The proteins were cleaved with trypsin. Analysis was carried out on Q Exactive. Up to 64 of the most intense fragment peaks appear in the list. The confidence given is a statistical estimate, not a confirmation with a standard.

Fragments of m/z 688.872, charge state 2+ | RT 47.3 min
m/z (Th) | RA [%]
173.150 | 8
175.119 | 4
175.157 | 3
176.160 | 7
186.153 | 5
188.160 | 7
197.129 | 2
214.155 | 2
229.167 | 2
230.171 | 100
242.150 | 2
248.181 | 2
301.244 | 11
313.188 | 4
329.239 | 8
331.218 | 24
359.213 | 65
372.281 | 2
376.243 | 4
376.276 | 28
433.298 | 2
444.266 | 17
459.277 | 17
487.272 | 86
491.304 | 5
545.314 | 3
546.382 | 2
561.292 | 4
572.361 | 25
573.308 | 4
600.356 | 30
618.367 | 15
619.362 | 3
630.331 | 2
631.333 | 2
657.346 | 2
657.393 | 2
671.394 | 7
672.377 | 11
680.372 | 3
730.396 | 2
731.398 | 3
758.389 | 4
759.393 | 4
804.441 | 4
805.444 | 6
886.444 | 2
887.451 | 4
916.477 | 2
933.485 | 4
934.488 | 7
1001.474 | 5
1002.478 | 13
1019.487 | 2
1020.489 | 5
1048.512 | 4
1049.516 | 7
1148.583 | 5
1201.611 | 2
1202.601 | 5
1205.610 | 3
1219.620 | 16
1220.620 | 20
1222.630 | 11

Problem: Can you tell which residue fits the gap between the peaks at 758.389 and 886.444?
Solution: The residue mass of glutamine (Q) is 128.059, which matches the gap of 128.055.

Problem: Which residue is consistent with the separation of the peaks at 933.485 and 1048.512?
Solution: Here the gap is 115.027, a match for aspartate (D) with its residue mass of 115.027.

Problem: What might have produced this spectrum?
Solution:
1) (+229.16)-VDEGGAQDK(+229.16) | firm, 99%

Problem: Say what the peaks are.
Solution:
* 376.276 = y1
* 491.304 = y2
* 619.362 = y3
* 804.441 = y6
* 933.485 = y7
* 1048.512 = y8
* 329.239 = b1
* 444.266 = b2
* 573.308 = b3
* 630.331 = b4
* 758.389 = b6
* 886.444 = b7
* 1001.474 = b8
* 730.396 = y5-17
* 301.244 = a1
* 545.314 = a3
* 230.171 = cleaved tag